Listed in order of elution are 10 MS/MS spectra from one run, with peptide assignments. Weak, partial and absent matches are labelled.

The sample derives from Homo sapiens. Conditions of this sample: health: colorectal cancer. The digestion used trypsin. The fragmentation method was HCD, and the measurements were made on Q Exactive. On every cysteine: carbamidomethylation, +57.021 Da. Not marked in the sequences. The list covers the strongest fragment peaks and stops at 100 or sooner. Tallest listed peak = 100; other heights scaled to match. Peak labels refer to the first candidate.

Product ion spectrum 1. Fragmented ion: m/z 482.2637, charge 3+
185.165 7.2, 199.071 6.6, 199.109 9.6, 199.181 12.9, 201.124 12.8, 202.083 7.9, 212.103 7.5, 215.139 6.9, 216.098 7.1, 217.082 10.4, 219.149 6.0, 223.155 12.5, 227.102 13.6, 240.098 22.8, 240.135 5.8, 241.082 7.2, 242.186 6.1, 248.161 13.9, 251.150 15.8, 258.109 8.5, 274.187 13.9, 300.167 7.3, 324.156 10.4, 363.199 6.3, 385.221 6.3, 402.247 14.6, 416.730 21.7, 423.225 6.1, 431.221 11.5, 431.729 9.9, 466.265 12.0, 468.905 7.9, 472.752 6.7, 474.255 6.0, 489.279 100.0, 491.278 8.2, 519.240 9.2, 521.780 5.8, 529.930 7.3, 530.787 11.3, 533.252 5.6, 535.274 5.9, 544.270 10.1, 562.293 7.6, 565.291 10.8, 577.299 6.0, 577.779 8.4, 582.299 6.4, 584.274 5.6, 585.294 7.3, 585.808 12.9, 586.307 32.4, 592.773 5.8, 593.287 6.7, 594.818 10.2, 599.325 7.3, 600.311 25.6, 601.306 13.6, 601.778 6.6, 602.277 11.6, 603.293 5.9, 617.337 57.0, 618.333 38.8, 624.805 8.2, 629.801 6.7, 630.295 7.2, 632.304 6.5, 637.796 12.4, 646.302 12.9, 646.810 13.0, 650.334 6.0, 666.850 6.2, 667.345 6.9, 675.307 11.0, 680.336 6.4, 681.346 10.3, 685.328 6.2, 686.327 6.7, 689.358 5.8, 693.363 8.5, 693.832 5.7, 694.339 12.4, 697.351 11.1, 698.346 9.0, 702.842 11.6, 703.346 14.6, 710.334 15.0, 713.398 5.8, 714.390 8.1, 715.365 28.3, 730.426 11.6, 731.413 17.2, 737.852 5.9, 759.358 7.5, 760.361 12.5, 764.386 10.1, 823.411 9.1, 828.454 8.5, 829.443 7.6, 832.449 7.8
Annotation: {"242.186": "b2", "274.187": "y2", "300.167": "y5-H2O++", "385.221": "y3-NH3", "402.247": "y3", "489.279": "y4", "577.299": "b10-H2O++", "577.779": "b10-NH3++", "586.307": "b10++", "593.287": "y10-H2O++", "599.325": "y5-H2O", "600.311": "y5-NH3", "617.337": "y5", "697.351": "b6-H2O", "698.346": "b6-NH3", "713.398": "y6-NH3", "715.365": "b6", "730.426": "y6", "828.454": "b7"}
Possible peptides:
* LKQQ(deam)SELQSQVR	low, 50%
* LKQ(deam)QSELQSQVR	low, 45%
From protein: LIM and SH3 domain protein 1 (LASP1, Q14847); Taxon: Homo sapiens; Observed mass: 1443.769 Da

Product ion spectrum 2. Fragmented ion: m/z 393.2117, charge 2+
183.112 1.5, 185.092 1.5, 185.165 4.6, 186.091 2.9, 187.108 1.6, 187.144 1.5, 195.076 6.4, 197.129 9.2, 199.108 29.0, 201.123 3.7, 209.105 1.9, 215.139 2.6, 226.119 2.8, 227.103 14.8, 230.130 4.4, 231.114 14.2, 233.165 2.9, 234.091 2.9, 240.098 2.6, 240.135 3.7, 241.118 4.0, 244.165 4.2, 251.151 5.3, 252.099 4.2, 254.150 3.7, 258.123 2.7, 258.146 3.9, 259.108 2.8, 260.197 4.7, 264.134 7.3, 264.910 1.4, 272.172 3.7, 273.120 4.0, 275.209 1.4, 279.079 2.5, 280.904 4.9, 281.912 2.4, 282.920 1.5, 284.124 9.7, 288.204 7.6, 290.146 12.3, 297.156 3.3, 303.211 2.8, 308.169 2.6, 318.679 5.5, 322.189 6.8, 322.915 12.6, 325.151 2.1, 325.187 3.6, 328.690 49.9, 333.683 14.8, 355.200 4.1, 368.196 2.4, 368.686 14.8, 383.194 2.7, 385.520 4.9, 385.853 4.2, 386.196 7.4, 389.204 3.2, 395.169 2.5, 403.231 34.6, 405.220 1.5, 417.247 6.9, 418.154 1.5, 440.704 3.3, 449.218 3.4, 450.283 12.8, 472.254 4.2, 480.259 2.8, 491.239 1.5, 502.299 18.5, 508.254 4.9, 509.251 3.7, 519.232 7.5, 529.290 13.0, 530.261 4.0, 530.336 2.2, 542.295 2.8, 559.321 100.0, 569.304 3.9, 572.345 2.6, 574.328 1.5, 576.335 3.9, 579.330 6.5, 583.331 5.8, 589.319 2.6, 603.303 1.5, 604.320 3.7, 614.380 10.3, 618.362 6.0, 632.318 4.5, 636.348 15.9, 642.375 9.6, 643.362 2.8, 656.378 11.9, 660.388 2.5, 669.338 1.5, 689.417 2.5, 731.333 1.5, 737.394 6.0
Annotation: no ion series assigned
Possible peptides: unknown
Observed mass: 784.409 Da

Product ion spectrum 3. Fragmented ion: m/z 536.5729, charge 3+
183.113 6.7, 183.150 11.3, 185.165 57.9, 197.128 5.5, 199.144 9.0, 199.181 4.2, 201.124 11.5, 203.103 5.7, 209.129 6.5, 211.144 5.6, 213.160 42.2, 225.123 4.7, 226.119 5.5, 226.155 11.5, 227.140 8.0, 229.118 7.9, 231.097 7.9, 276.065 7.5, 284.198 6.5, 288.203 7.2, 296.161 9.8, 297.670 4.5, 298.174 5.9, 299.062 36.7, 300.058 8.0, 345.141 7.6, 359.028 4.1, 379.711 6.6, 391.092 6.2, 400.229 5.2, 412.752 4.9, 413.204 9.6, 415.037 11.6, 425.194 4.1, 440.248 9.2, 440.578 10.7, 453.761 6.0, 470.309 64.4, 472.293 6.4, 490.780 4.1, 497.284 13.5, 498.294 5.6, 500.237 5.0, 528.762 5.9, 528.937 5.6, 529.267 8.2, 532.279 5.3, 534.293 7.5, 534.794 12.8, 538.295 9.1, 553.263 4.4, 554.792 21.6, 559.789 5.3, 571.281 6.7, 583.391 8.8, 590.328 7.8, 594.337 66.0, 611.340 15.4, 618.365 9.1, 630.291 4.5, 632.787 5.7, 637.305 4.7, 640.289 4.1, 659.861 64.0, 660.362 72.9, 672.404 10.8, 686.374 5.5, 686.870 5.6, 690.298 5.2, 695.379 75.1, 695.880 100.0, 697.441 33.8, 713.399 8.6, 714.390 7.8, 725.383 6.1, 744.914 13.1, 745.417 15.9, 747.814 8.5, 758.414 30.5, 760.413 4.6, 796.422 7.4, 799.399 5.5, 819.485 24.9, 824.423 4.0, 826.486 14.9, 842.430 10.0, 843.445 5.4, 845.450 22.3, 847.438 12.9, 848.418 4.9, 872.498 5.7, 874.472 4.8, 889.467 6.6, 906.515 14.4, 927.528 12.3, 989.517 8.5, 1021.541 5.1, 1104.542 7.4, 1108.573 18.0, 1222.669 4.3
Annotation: {"201.124": "a2", "229.118": "b2", "297.670": "y5-H2O++", "413.204": "y7-NH3++", "498.294": "y4", "594.337": "y5-H2O", "632.787": "y10++", "690.298": "y11++", "695.379": "y6-H2O", "713.399": "y6", "747.814": "y12++", "824.423": "y7-H2O", "842.430": "y7", "989.517": "y8", "1104.542": "y9"}
Possible peptides:
* LDDCDFQ(deam)TNHTLK	fairly high, 85%
* LDDCDFQTN(deam)HTLK	very low, 15%
Elemental formula: C67H102N18O26S; Intensity explained: 17%; From protein: Cystatin-F (CST7, O76096); Taxon: Homo sapiens; Observed mass: 1606.697 Da; Residues whose order the peaks leave open: T8-N9, H10-K13

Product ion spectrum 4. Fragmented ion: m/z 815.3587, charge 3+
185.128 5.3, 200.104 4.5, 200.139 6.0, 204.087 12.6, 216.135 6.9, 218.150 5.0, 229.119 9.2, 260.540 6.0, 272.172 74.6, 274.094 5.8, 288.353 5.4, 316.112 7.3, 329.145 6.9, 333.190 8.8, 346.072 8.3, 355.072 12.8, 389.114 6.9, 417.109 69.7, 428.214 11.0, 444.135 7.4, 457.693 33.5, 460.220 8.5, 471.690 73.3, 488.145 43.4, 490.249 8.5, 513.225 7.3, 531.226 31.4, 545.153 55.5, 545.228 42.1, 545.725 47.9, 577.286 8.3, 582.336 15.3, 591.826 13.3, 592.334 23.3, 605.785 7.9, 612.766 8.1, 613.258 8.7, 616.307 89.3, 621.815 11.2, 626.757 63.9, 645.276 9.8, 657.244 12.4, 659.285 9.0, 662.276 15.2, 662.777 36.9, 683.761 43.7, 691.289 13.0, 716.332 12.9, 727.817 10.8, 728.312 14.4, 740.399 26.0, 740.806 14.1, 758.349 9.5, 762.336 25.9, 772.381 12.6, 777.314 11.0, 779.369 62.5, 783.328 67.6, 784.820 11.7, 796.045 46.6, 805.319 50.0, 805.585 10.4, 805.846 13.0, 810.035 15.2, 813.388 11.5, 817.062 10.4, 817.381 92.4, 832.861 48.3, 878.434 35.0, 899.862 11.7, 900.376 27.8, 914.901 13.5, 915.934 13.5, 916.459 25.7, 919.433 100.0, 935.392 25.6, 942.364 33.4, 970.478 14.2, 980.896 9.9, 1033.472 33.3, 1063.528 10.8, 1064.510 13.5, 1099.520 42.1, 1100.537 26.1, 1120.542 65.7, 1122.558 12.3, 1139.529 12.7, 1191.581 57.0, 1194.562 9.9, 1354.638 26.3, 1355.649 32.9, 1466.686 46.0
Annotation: {"333.190": "y3", "471.690": "b7++", "545.228": "b8++", "545.725": "b8++ isotope", "616.307": "y6", "626.757": "b9++", "645.276": "b5", "662.276": "b10++", "662.777": "b10++ isotope", "762.336": "y7-NH3", "779.369": "y7", "783.328": "b13++", "805.319": "b6", "832.861": "b14++", "878.434": "y8", "942.364": "b7", "1063.528": "y10", "1120.542": "y11", "1191.581": "y12", "1354.638": "y13", "1355.649": "y13 isotope"}
Possible peptides:
* TREEECHFYAGGQVYPGEASR as its M+1 isotope	fairly high, 90%
Elemental formula: C104H151N31O36S; Intensity explained: 39%; From protein: Peroxiredoxin-4 (PRDX4, Q13162); Taxon: Homo sapiens; Observed mass: 2443.054 Da (M+1 peak); Residues whose order the peaks leave open: T1-E5, G12-Q13, P16-E18, A19-R21

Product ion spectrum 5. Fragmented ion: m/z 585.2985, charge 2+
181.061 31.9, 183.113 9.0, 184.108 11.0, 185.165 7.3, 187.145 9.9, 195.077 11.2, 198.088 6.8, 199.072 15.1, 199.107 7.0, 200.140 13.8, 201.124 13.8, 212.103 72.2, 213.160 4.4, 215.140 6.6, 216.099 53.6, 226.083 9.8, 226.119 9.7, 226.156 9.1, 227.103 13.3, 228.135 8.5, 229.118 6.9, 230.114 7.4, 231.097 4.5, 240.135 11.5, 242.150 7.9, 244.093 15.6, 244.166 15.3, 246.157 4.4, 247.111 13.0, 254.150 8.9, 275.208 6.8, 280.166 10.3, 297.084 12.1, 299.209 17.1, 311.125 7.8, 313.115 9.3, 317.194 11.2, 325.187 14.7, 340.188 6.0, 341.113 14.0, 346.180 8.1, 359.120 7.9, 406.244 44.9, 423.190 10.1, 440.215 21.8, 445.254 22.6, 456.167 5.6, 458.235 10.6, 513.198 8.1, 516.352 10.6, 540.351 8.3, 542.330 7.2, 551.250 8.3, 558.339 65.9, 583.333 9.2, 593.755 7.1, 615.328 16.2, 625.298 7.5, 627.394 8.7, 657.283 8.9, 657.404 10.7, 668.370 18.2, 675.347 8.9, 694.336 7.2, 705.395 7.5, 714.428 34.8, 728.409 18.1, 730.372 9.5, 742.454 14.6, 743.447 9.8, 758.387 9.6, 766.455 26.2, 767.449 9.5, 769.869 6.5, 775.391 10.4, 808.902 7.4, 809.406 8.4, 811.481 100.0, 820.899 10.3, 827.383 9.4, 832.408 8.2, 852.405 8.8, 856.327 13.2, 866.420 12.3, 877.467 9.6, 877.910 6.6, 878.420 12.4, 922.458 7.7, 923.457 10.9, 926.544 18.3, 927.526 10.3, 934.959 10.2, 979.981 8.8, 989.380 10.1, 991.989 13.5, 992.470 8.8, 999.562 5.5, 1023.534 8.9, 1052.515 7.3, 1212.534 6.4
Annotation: {"216.099": "a2", "226.083": "b2-H2O", "244.093": "b2", "246.157": "y2", "254.150": "internal PGV", "317.194": "y3", "341.113": "b3-H2O", "359.120": "b3", "406.244": "y8++", "445.254": "y4", "513.198": "b5", "558.339": "y5", "657.404": "y6", "714.428": "y7", "811.481": "y8", "1023.534": "y10-NH3"}
Possible peptides:
* (fo)-TNDPGVLQAAR	low, 45%
* T(fo)NDPGVLQAAR	low, 40%
* other	very low, 15%
From protein: Cystatin-F (CST7, O76096); Taxon: Homo sapiens; Observed mass: 1168.582 Da

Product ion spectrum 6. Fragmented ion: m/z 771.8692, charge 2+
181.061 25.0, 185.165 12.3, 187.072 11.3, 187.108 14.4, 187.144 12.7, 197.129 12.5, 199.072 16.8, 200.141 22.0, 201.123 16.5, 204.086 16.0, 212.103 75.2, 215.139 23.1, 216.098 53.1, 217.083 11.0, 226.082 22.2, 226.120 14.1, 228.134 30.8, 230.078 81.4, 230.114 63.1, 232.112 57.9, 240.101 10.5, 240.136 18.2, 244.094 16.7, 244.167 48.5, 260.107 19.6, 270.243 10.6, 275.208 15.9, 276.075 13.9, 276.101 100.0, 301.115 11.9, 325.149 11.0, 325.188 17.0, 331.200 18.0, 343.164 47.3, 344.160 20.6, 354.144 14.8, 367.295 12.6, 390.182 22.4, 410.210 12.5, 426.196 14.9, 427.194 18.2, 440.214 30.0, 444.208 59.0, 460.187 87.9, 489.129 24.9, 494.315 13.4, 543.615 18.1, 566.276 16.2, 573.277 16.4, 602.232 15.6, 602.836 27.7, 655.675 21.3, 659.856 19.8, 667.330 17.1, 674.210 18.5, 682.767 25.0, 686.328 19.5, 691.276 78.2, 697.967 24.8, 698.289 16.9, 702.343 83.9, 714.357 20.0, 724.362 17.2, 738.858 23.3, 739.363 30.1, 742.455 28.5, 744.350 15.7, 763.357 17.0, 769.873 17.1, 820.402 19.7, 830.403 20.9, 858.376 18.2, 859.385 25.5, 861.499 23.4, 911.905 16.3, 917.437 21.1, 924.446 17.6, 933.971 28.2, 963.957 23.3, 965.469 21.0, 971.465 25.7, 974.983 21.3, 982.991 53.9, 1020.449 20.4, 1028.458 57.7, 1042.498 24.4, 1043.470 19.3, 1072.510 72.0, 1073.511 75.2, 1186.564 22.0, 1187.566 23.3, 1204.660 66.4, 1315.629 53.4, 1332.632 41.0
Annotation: {"187.072": "b2", "301.115": "b3", "354.144": "b4-H2O", "686.328": "y5", "724.362": "b8-H2O", "763.357": "precursor-NH3++", "858.376": "y7", "971.465": "y8", "1072.510": "y9", "1073.511": "y9 isotope"}
Possible peptides:
* Q(deam)GNAVTLGDYYQGR	medium, 75%
* other	very low, 25%
Observed mass: 1541.724 Da

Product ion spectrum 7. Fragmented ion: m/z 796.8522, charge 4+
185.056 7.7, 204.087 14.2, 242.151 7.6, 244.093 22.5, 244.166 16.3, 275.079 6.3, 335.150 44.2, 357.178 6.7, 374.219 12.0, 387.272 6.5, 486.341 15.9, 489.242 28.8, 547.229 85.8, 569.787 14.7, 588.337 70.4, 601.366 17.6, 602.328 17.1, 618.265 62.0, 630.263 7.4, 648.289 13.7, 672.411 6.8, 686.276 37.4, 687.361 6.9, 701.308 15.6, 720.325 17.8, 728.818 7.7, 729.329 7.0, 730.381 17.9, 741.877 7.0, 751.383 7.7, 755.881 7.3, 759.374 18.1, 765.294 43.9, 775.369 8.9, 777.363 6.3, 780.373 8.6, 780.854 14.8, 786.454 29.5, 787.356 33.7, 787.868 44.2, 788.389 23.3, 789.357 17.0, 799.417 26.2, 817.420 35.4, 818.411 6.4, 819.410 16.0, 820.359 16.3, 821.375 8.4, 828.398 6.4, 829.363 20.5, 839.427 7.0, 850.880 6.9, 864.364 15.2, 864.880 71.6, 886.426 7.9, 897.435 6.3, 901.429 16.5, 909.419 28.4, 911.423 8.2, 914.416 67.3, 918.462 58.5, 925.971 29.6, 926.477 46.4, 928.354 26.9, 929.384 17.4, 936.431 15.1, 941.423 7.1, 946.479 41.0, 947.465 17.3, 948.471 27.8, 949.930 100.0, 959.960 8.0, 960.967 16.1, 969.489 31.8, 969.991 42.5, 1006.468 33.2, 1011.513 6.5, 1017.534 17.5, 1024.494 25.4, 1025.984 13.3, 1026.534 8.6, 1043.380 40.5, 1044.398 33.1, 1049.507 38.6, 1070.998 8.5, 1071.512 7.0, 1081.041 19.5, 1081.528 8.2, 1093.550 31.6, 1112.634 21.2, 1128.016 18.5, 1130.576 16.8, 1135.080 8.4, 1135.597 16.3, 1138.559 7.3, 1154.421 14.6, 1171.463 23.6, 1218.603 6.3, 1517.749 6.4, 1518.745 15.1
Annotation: {"242.151": "internal AVA", "335.150": "y2", "357.178": "internal LQD", "374.219": "a3", "547.229": "y4", "618.265": "y5", "701.308": "y6-CH4SO", "720.325": "b12++", "765.294": "y6", "820.359": "b14-H2O++", "829.363": "b14++", "864.364": "y7-CH4SO", "864.880": "b15++", "914.416": "b16++", "928.354": "y7", "941.423": "b17-NH3++", "949.930": "b17++", "1006.468": "b18++", "1043.380": "y8", "1128.016": "b20++", "1154.421": "y9-NH3", "1171.463": "y9"}
Possible peptides:
* KLCADQECSHPISMAVALQDYM(ox)APDCR as its M+2 isotope	fairly high, 90%
Elemental formula: C130H208N38O45S5; Intensity explained: 35%; From protein: Melanoma-derived growth regulatory protein (MIA, Q16674); Taxon: Homo sapiens; Observed mass: 3183.380 Da (M+2 peak); Residues whose order the peaks leave open: K1-I12, S13-M14, P24-D25, C26-R27

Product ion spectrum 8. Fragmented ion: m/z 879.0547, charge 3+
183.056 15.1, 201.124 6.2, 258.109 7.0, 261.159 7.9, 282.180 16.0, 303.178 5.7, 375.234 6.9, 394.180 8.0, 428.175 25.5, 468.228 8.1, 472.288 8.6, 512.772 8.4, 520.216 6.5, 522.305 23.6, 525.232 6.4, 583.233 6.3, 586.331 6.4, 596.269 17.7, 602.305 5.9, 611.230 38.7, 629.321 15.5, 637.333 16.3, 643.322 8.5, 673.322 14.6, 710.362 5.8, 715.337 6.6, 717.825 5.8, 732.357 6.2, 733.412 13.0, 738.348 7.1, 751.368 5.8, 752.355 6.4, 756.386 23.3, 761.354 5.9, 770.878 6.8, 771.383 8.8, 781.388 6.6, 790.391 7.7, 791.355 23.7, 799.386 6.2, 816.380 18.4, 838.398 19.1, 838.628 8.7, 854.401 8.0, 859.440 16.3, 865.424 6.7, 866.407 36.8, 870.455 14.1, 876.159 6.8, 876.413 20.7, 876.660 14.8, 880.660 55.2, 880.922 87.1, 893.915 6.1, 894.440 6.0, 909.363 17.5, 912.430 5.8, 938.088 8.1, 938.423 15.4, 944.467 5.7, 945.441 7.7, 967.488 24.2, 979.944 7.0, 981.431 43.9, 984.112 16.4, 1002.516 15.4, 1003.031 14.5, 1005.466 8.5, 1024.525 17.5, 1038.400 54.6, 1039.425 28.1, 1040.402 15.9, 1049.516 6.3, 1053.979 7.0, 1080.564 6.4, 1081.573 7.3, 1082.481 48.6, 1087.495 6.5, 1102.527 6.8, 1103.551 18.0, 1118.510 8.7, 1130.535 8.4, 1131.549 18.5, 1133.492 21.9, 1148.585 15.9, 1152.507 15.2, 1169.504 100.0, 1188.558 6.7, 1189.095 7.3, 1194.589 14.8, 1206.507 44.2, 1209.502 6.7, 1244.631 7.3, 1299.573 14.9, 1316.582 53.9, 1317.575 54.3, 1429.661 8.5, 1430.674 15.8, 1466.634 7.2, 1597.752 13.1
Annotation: {"282.180": "internal PAL", "375.234": "y3", "394.180": "b3", "522.305": "y4", "525.232": "internal P(ox)GQEP", "596.269": "internal P(ox)GQEPA", "611.230": "b5", "637.333": "y5", "715.337": "y12++", "752.355": "y6", "799.386": "y14++", "866.407": "y7", "909.363": "b8", "981.431": "y8", "1038.400": "b9", "1082.481": "y9", "1169.504": "y10", "1206.507": "b11", "1299.573": "y11-NH3", "1316.582": "y11", "1317.575": "y11 isotope", "1429.661": "y12", "1466.634": "b13", "1597.752": "y14"}
Possible peptides:
* VFM(ox)GCP(ox)GQEPALFSTDNDDFTVR	medium, 70%
* other	very low, 30%
Observed mass: 2634.142 Da

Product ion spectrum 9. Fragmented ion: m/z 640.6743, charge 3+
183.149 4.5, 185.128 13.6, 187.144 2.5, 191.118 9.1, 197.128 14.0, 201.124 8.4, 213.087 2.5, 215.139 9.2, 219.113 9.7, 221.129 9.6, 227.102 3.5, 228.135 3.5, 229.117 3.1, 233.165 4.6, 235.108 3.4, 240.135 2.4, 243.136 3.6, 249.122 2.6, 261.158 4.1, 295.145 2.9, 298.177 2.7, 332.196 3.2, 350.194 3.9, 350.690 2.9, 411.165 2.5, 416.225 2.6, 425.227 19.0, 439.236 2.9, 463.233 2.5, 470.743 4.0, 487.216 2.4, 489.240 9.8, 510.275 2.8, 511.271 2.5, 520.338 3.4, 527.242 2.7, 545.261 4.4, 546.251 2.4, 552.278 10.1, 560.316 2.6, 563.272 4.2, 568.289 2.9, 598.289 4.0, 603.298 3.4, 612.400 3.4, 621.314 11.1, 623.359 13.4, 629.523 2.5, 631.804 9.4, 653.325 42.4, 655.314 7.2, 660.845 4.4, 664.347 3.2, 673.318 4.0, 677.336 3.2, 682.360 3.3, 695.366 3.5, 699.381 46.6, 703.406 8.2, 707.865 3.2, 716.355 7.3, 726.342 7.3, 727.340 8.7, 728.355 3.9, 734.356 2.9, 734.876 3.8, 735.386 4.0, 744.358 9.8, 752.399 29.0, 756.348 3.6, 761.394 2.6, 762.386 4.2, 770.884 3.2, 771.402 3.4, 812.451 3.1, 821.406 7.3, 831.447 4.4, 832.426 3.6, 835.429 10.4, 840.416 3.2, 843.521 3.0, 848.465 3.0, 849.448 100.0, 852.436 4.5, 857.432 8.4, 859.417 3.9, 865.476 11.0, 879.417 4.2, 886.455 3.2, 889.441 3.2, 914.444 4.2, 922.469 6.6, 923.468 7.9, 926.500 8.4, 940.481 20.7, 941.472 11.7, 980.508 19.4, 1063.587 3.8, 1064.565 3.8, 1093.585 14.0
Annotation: {"185.128": "b2", "298.177": "internal PVT", "416.225": "y7-H2O++", "425.227": "y7++", "552.278": "y4", "598.289": "b6-NH3", "653.325": "y5", "716.355": "a7", "726.342": "b7-H2O", "744.358": "b7", "752.399": "y6", "832.426": "y7-NH3", "840.416": "b8-NH3", "849.448": "y7", "857.432": "b8", "940.481": "b9-H2O", "1063.587": "y9"}
Possible peptides:
* LATQSNEITIPVTFE(me)SR	very low, 35%
* other	medium, 65%
Observed mass: 1919.001 Da

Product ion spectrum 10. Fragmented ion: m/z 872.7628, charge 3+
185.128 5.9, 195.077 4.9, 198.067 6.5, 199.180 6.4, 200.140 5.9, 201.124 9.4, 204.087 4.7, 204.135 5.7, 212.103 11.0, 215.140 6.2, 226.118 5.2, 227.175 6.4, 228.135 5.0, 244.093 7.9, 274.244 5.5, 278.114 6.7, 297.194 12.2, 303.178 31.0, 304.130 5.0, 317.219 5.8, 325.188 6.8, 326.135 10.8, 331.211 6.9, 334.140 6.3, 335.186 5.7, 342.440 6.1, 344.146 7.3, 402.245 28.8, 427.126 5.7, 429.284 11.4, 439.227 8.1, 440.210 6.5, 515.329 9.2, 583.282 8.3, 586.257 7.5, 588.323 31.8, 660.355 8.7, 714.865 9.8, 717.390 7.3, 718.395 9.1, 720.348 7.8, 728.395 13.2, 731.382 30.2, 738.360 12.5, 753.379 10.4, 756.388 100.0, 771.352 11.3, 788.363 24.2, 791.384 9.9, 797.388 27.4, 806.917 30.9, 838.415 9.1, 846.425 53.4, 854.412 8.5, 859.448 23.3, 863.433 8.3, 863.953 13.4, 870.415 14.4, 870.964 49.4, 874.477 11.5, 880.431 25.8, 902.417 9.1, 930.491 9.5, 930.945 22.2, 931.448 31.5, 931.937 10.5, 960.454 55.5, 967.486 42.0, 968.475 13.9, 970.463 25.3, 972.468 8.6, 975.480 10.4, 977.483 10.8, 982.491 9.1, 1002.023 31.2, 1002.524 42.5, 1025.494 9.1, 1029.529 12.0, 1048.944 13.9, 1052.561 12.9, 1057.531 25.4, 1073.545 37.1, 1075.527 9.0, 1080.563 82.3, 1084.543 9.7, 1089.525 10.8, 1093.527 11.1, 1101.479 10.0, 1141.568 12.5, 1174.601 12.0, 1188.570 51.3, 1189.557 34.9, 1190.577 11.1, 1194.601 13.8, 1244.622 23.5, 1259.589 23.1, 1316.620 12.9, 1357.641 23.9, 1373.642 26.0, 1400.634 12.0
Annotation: {"212.103": "internal PGG", "228.135": "internal GGI", "303.178": "y2", "325.188": "internal IPGG", "402.245": "y3", "588.323": "y4", "714.865": "b13++", "728.395": "a6", "731.382": "y5", "756.388": "b6", "930.945": "y16++", "931.448": "y16++ isotope", "960.454": "y7", "967.486": "b9", "1073.545": "y8", "1080.563": "b10", "1188.570": "y9", "1259.589": "y10", "1373.642": "y11"}
Possible peptides:
* EEDRIIPGGIYNADLNDE(me)WVQR	fairly high, 90%
Elemental formula: C114H174N32O39; Intensity explained: 38%; From protein: Cystatin-SN (CST1, P01037); Taxon: Homo sapiens; Observed mass: 2615.267 Da; Residues whose order the peaks leave open: E1-I6, P7-G9, N16-D17, Q21-R22